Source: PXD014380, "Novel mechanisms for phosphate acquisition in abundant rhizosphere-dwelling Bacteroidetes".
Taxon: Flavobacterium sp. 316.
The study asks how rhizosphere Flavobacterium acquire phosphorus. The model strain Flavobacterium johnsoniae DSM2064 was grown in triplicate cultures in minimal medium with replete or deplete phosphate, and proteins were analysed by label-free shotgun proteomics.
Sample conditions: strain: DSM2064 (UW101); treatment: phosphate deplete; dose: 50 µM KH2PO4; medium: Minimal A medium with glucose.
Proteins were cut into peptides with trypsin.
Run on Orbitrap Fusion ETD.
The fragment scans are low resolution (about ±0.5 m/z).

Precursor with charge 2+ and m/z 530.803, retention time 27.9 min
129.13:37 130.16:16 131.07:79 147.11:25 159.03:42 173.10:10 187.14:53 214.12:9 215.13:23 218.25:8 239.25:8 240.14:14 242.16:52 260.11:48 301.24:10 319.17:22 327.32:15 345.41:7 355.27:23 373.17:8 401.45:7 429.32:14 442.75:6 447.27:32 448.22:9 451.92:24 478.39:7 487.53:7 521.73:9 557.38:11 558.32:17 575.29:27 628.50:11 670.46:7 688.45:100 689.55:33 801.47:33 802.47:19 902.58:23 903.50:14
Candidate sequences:
- SATILQKGDK 99%
PTMs: none
Elemental formula: C45H81N13O16
Theoretical neutral mass: 1059.5924 Da
Share of listed intensity explained: 81%
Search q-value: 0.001
Stretches of unproven order: G8-D9
Fragment matches:
mz,ion
129.13,y1-H2O
131.07,a2
147.11,y1
159.03,b2
242.16,b3-H2O
260.11,b3
301.24,y3-H2O
319.17,y3
355.27,b4-H2O
373.17,b4
401.45,y7(2+)
429.32,y4-H2O
442.75,y8-H2O(2+)
447.27,y4
448.22,y4 13C
451.92,y8(2+)
478.39,y9-H2O(2+)
487.53,y9(2+)
521.73,precursor-H2O(2+)
557.38,y5-H2O
558.32,y5-NH3
575.29,y5
670.46,y6-H2O
688.45,y6
689.55,y6 13C
801.47,y7
802.47,y7 13C
902.58,y8
903.50,y8 13C